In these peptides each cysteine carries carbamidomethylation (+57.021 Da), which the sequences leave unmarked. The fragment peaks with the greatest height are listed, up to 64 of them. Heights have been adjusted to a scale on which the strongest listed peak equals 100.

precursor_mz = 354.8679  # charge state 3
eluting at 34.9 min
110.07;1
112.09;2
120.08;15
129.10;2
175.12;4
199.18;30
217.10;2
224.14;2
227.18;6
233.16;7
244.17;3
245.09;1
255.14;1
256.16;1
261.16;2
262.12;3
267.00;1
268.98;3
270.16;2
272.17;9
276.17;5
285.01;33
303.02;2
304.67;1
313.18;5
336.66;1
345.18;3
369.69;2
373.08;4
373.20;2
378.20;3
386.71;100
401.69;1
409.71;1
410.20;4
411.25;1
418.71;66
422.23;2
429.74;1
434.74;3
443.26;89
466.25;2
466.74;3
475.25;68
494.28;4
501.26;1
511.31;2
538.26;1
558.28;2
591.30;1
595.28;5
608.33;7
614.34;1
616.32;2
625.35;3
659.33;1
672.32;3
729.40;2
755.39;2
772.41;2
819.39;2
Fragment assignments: y1 +R 175.12, y2 +P 272.17, y5 2+ +NM[Oxidation]R 345.18, y6 2+ +F 418.71, y7 2+ +L 475.25, b2 +IL 227.18, y2-NH3 255.14, y3-NH3 411.25, y4-CH4SO 511.31, y4-NH3 558.28, y5-CH4SO 625.35, y5-NH3 672.32, y5-CH4SO 2+ 313.18, y5-NH3 2+ 336.66, y6-NH3 819.39, y6-CH4SO 2+ 386.71, y6-NH3 2+ 410.20, y7-CH4SO 2+ 443.26, y7-NH3 2+ 466.74, a2 199.18, int. LF-CO 233.16, int. LF 261.16, int. FN 262.12, immonium R-NH3 112.09, immonium F 120.08
Peptide: ILFNM[Oxidation]RPR
Match confidence: firm
Mods: oxidation on M5
Precursor error: +1.4 ppm
Matched intensity: 79%
Bonds covered: 5 of 7
Protein: Inositol 1,4,5-trisphosphate-gated calcium channel ITPR2 (ITPR2, Q14571)
Protein positions: 2064-2071
Taxon: Homo sapiens

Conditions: The sample derives from Homo sapiens. enzyme=trypsin. Acquired with HCD fragmentation.